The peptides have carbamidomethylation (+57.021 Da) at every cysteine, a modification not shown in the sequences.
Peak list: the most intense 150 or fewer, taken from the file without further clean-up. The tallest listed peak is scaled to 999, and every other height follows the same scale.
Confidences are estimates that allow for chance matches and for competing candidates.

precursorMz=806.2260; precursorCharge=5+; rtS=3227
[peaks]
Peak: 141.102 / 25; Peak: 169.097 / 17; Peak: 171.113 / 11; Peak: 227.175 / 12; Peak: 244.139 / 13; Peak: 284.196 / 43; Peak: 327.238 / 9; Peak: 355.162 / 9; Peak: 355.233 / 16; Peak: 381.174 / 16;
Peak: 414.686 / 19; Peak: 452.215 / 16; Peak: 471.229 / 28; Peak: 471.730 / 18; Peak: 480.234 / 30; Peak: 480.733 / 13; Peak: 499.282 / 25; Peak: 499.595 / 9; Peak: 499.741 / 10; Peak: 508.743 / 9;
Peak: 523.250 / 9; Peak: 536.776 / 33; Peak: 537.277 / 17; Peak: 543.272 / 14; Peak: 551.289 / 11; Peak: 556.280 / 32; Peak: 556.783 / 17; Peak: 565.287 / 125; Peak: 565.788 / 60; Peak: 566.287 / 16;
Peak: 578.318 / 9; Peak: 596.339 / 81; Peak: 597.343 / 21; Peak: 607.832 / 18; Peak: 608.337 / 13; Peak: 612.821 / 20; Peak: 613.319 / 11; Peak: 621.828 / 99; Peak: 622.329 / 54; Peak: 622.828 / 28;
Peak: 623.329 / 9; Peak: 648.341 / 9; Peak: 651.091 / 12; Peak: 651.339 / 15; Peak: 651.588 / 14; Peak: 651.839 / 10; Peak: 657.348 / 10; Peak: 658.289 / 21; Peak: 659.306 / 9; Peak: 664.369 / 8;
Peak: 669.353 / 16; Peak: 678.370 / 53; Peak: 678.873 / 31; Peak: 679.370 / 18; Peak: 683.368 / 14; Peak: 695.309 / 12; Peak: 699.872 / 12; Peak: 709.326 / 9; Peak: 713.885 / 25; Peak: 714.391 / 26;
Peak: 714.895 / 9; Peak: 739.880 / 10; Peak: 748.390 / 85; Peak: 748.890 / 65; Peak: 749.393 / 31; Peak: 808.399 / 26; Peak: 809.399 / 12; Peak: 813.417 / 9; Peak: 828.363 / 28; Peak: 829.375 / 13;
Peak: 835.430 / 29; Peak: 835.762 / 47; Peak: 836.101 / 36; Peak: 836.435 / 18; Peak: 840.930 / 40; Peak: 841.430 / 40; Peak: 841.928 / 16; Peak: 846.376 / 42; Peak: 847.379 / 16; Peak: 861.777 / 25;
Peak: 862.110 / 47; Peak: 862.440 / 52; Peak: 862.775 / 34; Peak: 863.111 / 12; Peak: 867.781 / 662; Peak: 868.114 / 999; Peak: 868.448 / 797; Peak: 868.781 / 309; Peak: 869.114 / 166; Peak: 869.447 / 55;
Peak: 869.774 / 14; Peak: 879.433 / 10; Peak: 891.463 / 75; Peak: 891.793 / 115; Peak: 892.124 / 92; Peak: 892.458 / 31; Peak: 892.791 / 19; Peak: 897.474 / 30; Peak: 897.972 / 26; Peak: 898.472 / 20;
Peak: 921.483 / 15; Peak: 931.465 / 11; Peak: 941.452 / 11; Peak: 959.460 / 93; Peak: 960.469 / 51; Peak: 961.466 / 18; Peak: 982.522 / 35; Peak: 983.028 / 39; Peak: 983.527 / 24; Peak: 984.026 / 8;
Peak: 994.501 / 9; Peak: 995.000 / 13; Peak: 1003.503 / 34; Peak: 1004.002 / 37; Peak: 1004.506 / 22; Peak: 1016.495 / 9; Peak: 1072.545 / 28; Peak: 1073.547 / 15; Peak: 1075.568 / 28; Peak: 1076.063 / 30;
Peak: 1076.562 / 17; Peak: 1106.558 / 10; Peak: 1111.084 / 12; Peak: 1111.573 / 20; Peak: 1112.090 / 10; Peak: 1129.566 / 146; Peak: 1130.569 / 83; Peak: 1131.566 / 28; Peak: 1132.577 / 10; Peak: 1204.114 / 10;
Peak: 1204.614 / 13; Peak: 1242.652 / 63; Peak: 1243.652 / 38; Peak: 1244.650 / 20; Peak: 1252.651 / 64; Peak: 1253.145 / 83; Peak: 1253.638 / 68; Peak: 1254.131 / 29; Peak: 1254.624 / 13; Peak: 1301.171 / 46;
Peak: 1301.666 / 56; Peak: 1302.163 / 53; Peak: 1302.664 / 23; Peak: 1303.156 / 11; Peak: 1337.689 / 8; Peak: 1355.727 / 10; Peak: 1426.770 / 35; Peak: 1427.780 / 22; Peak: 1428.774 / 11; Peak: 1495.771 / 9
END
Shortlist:
1. SRPMAN[+0.9840]STLLGLLAPPGEAWGILGQPPNRPNHSPPPSAK (confident)
Modifications: deamidation on N6
Share of listed intensity explained: 87%
Cleavages seen: 22 of 38
Organism: Homo sapiens
Interpreted peaks: 141.102 is internal AP-CO, 169.097 is internal AP, 171.113 is internal LG, 227.175 is internal LL, 244.139 is b2, 284.196 is internal LLG, 355.162 is internal PGEA, 355.233 is internal GLLA, 381.174 is internal PPGE, 414.686 is b8-H2O++, 452.215 is internal PPGEA, 471.229 is b9-H2O++, 471.730 is b9-H2O++ iso1, 480.234 is b9++, 480.733 is b9++ iso1, 499.282 is y5, 536.776 is b10++, 537.277 is b10++ iso1, 543.272 is b5, 556.280 is b11-H2O++, 556.783 is b11-H2O++ iso1, 565.287 is b11++, 565.788 is b11++ iso1, 566.287 is b11++ iso2, 596.339 is y6, 597.343 is y6 iso1, 612.821 is b12-H2O++, 613.319 is b12-H2O++ iso1, 621.828 is b12++, 622.329 is b12++ iso1, 622.828 is b12++ iso2, 623.329 is b12++ iso3, 651.339 is y12++, 651.839 is y12++ iso1, 678.370 is b13++, 678.873 is b13++ iso1, 679.370 is b13++ iso2, 683.368 is y7, 699.872 is y13++, 713.885 is b14++, 714.391 is b14++ iso1, 714.895 is b14++ iso2, 739.880 is y14-NH3++, 748.390 is y14++, 748.890 is y14++ iso1, 749.393 is y14++ iso2, 828.363 is b8-H2O, 835.430 is y24+++, 835.762 is y24+++ iso1, 836.101 is y24+++ iso2, 836.435 is y24+++ iso3, 840.930 is y16++, 841.430 is y16++ iso1, 841.928 is y16++ iso2, 846.376 is b8, 847.379 is b8 iso1, 867.781 is y25+++, 868.114 is y25+++ iso1, 868.448 is y25+++ iso2, 868.781 is y25+++ iso3, 891.463 is y26+++, 891.793 is y26+++ iso1, 892.124 is y26+++ iso2, 892.458 is y26+++ iso3, 897.474 is y17++, 897.972 is y17++ iso1, 898.472 is y17++ iso2, 931.465 is a9, 941.452 is b9-H2O, 959.460 is b9, 960.469 is b9 iso1, 961.466 is b9 iso2, 982.522 is y19++, 983.028 is y19++ iso1, 983.527 is y19++ iso2, 984.026 is y19++ iso3, 1072.545 is b10, 1073.547 is b10 iso1, 1075.568 is y20++, 1076.063 is y20++ iso1, 1076.562 is y20++ iso2, 1111.084 is y21++, 1129.566 is b11, 1130.569 is b11 iso1, 1131.566 is b11 iso2, 1132.577 is b11 iso3, 1204.114 is y23++, 1204.614 is y23++ iso1, 1242.652 is b12, 1243.652 is b12 iso1, 1244.650 is b12 iso2, 1252.651 is y24++, 1253.145 is y24++ iso1, 1253.638 is y24++ iso2, 1254.131 is y24++ iso3, 1301.171 is y25++, 1301.666 is y25++ iso1, 1302.163 is y25++ iso2, 1302.664 is y25++ iso3, 1355.727 is b13, 1426.770 is b14, 1427.780 is b14 iso1, 1428.774 is b14 iso2, 1495.771 is y14

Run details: Sample organism: Homo sapiens. Enzymatic digestion was performed using trypsin. Fragmentation | HCD.